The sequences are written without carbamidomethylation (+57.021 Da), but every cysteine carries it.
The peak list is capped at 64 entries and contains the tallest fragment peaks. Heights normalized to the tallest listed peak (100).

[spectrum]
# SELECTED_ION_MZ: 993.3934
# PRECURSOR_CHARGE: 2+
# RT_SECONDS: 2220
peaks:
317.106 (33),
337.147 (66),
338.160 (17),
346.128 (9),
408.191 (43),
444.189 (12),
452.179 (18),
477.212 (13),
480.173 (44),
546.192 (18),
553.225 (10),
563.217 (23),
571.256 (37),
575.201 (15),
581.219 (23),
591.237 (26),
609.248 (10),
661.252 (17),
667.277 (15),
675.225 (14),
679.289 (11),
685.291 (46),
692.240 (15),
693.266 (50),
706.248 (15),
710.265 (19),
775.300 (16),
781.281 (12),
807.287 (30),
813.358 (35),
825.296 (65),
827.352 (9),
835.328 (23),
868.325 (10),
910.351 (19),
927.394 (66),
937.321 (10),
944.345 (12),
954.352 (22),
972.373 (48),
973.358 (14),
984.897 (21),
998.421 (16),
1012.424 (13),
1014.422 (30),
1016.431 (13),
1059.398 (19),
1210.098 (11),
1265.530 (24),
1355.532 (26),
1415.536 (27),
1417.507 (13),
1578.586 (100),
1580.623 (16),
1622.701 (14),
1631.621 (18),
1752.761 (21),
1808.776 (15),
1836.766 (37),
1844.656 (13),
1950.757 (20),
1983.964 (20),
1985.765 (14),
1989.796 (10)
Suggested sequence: SNDYTEDFSNQNYAFGN [99%]
PTMs: none | Molecular formula: C85H112N22O34 | Calculated monoisotopic mass: 1984.7711 Da | Bonds covered: 12 of 16 | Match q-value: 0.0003 | Neutral mass: 1984.772 Da | Specificity: one end was not made by the enzyme | Order not fixed by the main ion series: S1-D3, F15-N17
Peaks accounted for: y3+ (337.147), y4+ (408.191), y5+ (571.256), y6+ (685.291), y7+ (813.358), y8+ (927.394), y9+ (1014.422), b3+ (317.106), b4+ (480.173), b5+ (581.219), b6+ (710.265), b7+ (825.296), b8+ (972.373), b9+ (1059.398), b12+ (1415.536), b13+ (1578.586), y8-NH3+ (910.351), b5-H2O+ (563.217), b6-H2O+ (692.240), b7-H2O+ (807.287), b8-H2O+ (954.352), b14-H2O+ (1631.621), a4+ (452.179), a5+ (553.225), prec-NH3++ (984.897), internal-FSNQ (477.212)

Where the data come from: The material is from Flavobacterium johnsoniae. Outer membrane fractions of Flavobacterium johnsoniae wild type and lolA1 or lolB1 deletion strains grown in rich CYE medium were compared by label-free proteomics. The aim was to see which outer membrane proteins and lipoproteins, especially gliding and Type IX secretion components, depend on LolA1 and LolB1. Digestion protease: trypsin. Spectra from timsTOF Pro.